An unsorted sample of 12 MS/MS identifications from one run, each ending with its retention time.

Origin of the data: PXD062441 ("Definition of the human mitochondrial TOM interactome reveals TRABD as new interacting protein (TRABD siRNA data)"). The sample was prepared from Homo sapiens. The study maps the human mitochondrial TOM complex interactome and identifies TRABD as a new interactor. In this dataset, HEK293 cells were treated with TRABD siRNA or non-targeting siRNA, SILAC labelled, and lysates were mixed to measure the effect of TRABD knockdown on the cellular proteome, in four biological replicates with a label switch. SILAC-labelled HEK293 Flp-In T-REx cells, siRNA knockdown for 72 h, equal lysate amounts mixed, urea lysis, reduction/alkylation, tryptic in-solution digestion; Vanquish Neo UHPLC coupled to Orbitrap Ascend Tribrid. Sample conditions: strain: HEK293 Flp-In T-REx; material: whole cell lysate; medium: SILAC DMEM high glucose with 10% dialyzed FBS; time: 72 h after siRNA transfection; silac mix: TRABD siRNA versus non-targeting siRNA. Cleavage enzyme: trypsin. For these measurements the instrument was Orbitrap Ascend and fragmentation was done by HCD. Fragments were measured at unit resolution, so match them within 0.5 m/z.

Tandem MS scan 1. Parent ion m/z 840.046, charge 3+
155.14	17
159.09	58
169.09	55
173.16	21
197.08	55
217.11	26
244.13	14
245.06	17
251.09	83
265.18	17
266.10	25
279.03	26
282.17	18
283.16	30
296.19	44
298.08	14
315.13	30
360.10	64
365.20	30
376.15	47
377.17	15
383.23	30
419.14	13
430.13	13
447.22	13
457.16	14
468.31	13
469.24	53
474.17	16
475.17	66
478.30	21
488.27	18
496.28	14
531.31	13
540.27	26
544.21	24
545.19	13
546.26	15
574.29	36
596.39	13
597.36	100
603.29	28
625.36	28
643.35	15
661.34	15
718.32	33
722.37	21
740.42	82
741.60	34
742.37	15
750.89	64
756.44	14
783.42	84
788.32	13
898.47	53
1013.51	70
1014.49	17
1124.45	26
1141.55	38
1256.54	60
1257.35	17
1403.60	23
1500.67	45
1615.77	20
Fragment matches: 155.14 [y1 +K(+8)], 283.16 [y2 +Q], 469.24 [y3 +W], 540.27 [y4 +A], 597.36 [y5 +G], 783.42 [y6 +W], 898.47 [y7 +D], 1013.51 [y8 +D], 1141.55 [y9 +Q], 1256.54 [y10 +D], 1403.60 [y11 +F], 1500.67 [y12 +P], 750.89 [y12^2+], 1615.77 [y13 +D], 279.03 [b2 +DY], 376.15 [b3 +P], 475.17 [b4 +V], 574.29 [b5 +V], 661.34 [b6 +S], 265.18 [y2-H2O], 266.10 [y2-NH3], 1124.45 [y9-NH3], 457.16 [b4-H2O], 643.35 [b6-H2O], 756.44 [b7-H2O], 251.09 [a2], 447.22 [a4], 546.26 [a5], 159.09 [Imm-W], 377.17 [b3 iso1], 1014.49 [y8 iso1], 1257.35 [y10 iso1]
Sequence: DYPVVSIEDPFDQDDWGAWQK(+8)
How sure: very high
Lower-ranked matches: nothing close
Recorded at 68.5 min

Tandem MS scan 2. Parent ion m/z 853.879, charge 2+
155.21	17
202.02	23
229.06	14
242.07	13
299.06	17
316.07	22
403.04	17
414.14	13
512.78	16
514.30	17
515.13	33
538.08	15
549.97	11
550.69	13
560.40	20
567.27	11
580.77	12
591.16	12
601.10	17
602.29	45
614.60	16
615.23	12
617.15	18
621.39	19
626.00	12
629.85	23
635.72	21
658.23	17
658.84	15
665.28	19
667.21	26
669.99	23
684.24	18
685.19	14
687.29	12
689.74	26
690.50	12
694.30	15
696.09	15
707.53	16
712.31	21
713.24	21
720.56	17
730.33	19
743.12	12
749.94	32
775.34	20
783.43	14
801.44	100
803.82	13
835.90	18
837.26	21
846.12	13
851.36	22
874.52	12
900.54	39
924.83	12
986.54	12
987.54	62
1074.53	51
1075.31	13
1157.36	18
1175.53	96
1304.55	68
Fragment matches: 155.21 [y1 +K(+8)], 242.07 [y2 +S], 602.29 [y6], 730.33 [y7 +Q], 801.44 [y8 +A], 900.54 [y9 +V], 987.54 [y10 +S], 1074.53 [y11 +S], 1175.53 [y12 +T], 1304.55 [y13 +E], 202.02 [b2 +SN], 316.07 [b3 +N], 403.04 [b4 +S], 712.31 [y7-H2O], 299.06 [b3-NH3], 615.23 [b6-H2O], 515.13 [b5-NH3 or y5]
Sequence: SNNSETSSVAQSGSESK(+8)
How sure: very high
Lower-ranked matches: nothing close
Recorded at 14.3 min

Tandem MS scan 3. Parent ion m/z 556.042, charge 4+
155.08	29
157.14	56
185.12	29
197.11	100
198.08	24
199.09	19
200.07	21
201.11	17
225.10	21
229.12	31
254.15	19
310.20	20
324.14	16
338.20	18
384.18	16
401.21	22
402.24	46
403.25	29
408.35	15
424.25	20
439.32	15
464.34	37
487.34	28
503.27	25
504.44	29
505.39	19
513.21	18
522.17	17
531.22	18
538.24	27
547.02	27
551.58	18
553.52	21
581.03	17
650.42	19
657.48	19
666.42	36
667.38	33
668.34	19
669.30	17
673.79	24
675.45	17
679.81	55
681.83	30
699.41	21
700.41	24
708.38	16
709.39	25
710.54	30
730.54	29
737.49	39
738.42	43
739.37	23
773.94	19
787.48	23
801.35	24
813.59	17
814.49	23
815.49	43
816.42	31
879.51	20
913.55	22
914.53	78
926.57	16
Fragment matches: 155.08 [y1 +K(+8)], 254.15 [y2 +V], 464.34 [y4 +PL], 710.54 [y6 +FV], 424.25 [y7^2+ +H], 581.03 [y10^2+ +LEA], 681.83 [y12^2+ +SD], 730.54 [y13^2+ +P], 773.94 [y14^2+ +S], 679.81 [y18^3+], 185.12 [b2 +AI], 538.24 [b5 +SHE], 675.45 [b6 +H], 338.20 [b6^2+], 531.22 [b10^2+], 879.51 [b16^2+], 157.14 [a2], 551.58 [precursor-H2O^4+]
Sequence: AISHEHSPSDLEAHFVPLVK(+8)
How sure: very high
Lower-ranked matches: nothing close
Recorded at 53.5 min

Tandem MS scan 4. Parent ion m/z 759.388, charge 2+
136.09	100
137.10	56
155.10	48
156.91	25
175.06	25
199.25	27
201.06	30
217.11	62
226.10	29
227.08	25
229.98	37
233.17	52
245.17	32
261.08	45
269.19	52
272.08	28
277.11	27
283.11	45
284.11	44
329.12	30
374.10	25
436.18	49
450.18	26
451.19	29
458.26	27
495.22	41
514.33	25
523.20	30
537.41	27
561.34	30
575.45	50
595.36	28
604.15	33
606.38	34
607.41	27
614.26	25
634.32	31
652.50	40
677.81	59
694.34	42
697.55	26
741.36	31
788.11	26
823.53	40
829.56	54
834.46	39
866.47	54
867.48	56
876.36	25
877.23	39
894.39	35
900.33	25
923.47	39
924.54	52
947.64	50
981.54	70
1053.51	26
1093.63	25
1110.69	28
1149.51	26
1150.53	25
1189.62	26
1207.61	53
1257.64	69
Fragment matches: 155.10 [y1 +K(+8)], 269.19 [y2 +N], 495.22 [y4 +LL], 694.34 [y6 +AQ], 823.53 [y7 +E], 894.39 [y8 +A], 981.54 [y9 +S], 1110.69 [y10 +E], 1257.64 [y11 +F], 677.81 [y12^2+ +P], 261.08 [b2 +YP], 1093.63 [y10-NH3], 233.17 [a2]
Sequence: YPFESAEAQLLNK(+8)
How sure: very high
Lower-ranked matches: nothing close
Recorded at 57.2 min

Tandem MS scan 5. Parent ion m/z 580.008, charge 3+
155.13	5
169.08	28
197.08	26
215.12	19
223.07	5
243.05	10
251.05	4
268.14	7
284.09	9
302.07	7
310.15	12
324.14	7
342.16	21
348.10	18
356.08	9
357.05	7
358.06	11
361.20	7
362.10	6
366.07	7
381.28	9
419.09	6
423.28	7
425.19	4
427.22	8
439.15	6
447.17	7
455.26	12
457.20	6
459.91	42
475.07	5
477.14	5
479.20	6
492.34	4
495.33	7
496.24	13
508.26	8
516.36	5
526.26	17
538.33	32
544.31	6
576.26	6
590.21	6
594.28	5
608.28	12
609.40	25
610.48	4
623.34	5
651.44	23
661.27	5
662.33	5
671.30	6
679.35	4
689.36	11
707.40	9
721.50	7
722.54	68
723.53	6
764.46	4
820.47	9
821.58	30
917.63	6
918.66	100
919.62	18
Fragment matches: 155.13 [y1 +K(+8)], 268.14 [y2 +I], 381.28 [y3 +I], 496.24 [y4 +D], 609.40 [y5 +L], 722.54 [y6 +I], 821.58 [y7 +V], 918.66 [y8 +P], 459.91 [y8^2+], 243.05 [b2 +EI], 342.16 [b3 +V], 457.20 [b4 +D], 544.31 [b5 +S], 707.40 [b6 +Y], 820.47 [b7 +L], 526.26 [b5-H2O], 689.36 [b6-H2O], 215.12 [a2], 610.48 [y5 iso1], 723.53 [y6 iso1], 919.62 [y8 iso1]
Sequence: EIVDSYLPVILDIIK(+8)
How sure: very high
Lower-ranked matches: nothing close
Recorded at 75.9 min

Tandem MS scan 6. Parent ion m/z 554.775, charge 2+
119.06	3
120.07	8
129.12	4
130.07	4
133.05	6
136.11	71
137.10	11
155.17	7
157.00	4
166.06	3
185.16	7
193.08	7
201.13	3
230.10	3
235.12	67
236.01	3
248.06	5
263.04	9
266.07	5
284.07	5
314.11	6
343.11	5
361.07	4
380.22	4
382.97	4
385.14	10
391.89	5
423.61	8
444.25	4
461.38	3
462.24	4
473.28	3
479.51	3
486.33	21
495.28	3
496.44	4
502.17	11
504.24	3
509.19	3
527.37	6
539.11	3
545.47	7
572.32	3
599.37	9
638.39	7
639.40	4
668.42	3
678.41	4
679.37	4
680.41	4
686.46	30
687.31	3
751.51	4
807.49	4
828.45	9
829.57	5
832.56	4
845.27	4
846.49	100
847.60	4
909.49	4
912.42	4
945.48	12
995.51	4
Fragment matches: 155.17 [y1 +K(+8)], 385.14 [y3 +TE], 486.33 [y4 +T], 599.37 [y5 +L], 686.46 [y6 +S], 846.49 [y7 +C(cam)], 423.61 [y7^2+], 945.48 [y8 +V], 473.28 [y8^2+], 263.04 [b2 +YV], 668.42 [y6-H2O], 828.45 [y7-H2O], 807.49 [b7-H2O], 235.12 [a2], 687.31 [y6 iso1], 829.57 [y7-H2O iso1], 847.60 [y7 iso1]
Sequence: YVC(cam)SLTTEK(+8)
How sure: very high
Lower-ranked matches: nothing close
Recorded at 24.7 min

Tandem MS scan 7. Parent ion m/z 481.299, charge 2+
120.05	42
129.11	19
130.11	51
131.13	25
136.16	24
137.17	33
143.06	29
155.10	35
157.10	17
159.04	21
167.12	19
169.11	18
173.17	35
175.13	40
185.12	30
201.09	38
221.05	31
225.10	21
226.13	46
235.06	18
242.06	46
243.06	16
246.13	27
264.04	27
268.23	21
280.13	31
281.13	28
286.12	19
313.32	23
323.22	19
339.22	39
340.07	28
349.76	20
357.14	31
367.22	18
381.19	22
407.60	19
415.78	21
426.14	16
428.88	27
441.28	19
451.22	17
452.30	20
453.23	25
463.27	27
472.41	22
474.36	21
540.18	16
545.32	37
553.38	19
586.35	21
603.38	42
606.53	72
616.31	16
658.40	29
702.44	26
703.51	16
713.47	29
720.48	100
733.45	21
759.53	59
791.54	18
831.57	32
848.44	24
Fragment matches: 155.10 [y1 +K(+8)], 268.23 [y2 +L], 381.19 [y3 +I], 606.53 [y5 +PQ], 720.48 [y6 +N], 848.44 [y7 +Q], 242.06 [b2 +IQ], 453.23 [b4 +NP], 137.17 [y1-H2O], 225.10 [b2-NH3], 339.22 [b3-NH3], 472.41 [precursor-H2O^2+]
Sequence: IQNPQILK(+8)
How sure: very high
Lower-ranked matches: nothing close
Recorded at 31.5 min

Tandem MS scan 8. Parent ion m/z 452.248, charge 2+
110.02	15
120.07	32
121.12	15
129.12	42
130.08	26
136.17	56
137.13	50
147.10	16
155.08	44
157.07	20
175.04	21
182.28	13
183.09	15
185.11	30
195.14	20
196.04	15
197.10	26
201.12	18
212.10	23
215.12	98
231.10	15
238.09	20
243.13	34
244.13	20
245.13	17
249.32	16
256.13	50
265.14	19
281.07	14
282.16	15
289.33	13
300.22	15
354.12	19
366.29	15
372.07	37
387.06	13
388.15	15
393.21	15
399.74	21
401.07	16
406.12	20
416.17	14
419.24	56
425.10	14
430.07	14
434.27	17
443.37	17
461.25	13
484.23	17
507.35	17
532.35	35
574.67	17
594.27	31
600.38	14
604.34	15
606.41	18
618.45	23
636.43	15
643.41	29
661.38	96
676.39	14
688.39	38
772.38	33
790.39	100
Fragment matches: 155.08 [y1 +K(+8)], 256.13 [y2 +T], 419.24 [y3 +Y], 532.35 [y4 +L], 661.38 [y5 +E], 790.39 [y6 +E], 243.13 [b2 +LE], 372.07 [b3 +E], 354.12 [b3-H2O], 215.12 [a2], 443.37 [precursor-H2O^2+], 136.17 [Imm-Y]
Sequence: LEELYTK(+8)
How sure: very high
Lower-ranked matches: nothing close
Recorded at 25.7 min

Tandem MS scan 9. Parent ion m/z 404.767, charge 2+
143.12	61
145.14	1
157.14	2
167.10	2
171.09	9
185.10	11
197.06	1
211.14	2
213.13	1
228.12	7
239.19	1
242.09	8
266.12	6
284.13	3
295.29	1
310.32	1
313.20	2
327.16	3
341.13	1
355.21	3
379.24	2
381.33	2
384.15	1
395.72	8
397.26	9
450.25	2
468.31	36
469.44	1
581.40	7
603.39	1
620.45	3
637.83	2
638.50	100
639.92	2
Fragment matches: 185.10 [y1 +R(+10)], 284.13 [y2 +V], 397.26 [y3 +I], 468.31 [y4 +A], 581.40 [y5 +L], 638.50 [y6 +G], 171.09 [b2 +GI], 228.12 [b3 +G], 266.12 [y2-H2O], 450.25 [y4-H2O], 620.45 [y6-H2O], 211.14 [b3-NH3], 143.12 [a2], 313.20 [a4], 395.72 [precursor-H2O^2+], 469.44 [y4 iso1]
Sequence: GIGLAIVR(+10)
How sure: very high
Lower-ranked matches: nothing close
Recorded at 46.2 min

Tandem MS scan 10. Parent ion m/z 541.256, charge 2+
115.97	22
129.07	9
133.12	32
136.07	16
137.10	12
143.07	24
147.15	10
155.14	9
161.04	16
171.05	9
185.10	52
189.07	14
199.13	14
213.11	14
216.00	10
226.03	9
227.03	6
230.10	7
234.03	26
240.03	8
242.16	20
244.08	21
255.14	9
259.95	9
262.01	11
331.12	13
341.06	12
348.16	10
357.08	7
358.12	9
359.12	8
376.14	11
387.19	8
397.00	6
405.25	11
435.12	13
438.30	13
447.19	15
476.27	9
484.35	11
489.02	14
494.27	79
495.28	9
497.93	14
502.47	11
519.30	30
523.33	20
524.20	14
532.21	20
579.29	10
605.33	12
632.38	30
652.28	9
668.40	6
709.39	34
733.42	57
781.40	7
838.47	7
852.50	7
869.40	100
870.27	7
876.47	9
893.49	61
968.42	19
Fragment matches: 155.14 [y1 +K(+8)], 242.16 [y2 +S], 405.25 [y3 +Y], 519.30 [y4 +N], 632.38 [y5 +I], 733.42 [y6 +T], 893.49 [y7 +C(cam)], 447.19 [y7^2+], 497.93 [y8^2+ +T], 189.07 [b2 +ST], 387.19 [y3-H2O], 876.47 [y7-NH3], 171.05 [b2-H2O], 331.12 [b3-H2O], 161.04 [a2], 532.21 [precursor-H2O^2+], 136.07 [Imm-Y]
Sequence: STC(cam)TINYSK(+8)
How sure: very high
Lower-ranked matches: nothing close
Recorded at 19.2 min

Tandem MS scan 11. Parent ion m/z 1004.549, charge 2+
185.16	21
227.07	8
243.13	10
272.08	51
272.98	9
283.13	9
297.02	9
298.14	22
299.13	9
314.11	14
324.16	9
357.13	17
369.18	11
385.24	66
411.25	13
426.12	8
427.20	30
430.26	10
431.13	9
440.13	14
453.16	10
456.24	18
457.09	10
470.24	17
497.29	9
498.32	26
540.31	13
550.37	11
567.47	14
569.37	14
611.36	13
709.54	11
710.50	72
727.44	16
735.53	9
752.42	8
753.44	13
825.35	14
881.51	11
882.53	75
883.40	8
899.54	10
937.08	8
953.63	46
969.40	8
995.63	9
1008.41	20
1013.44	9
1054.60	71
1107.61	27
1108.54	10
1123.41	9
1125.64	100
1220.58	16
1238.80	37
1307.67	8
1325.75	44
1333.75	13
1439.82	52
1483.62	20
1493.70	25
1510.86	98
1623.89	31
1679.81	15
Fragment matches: 185.16 [y1 +R(+10)], 298.14 [y2 +L], 427.20 [y3 +E], 540.31 [y4 +I], 710.50 [y6 +GL], 825.35 [y7 +D], 882.53 [y8 +G], 953.63 [y9 +A], 1054.60 [y10 +T], 1125.64 [y11 +A], 1238.80 [y12 +L], 1325.75 [y13 +S], 1439.82 [y14 +N], 1510.86 [y15 +A], 1623.89 [y16 +I], 272.08 [b3 +AAE], 385.24 [b4 +L], 498.32 [b5 +I], 569.37 [b6 +A], 1107.61 [y11-H2O], 752.42 [b8-H2O], 753.44 [b8-NH3], 470.24 [a5], 995.63 [precursor-H2O^2+], 883.40 [y8 iso1], 1108.54 [y11-H2O iso1]
Sequence: AAELIANSLATAGDGLIELR(+10)
How sure: very high
Lower-ranked matches: nothing close
Recorded at 67.7 min

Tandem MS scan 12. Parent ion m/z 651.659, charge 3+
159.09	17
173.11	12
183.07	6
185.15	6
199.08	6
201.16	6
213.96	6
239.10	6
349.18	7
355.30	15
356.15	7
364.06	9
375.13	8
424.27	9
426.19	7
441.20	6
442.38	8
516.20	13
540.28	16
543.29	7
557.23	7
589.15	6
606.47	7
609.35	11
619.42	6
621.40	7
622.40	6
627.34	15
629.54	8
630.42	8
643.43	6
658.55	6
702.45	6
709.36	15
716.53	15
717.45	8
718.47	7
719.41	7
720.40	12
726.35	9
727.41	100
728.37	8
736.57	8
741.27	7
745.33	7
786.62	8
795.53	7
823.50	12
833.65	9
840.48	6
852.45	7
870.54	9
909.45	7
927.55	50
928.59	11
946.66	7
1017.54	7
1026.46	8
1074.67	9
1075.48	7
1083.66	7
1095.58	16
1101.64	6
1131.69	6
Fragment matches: 185.15 [y1 +R(+10)], 516.20 [y4 +SPF], 727.41 [y6 +PN], 840.48 [y7 +I], 927.55 [y8 +S], 1083.66 [y10 +GV], 239.10 [b2 +HT], 441.20 [b4 +AM], 540.28 [b5 +V], 627.34 [b6 +S], 870.54 [b8 +WG], 557.23 [b11^2+ +GVS], 709.36 [y6-H2O], 823.50 [y7-NH3], 609.35 [b6-H2O], 852.45 [b8-H2O], 1095.58 [b11-H2O], 1026.46 [b10 or y9], 159.09 [Imm-W], 728.37 [y6 iso1], 928.59 [y8 iso1]
Sequence: HTAMVSWGGVSIPNSPFR(+10)
How sure: very high
Lower-ranked matches: nothing close
Recorded at 63.9 min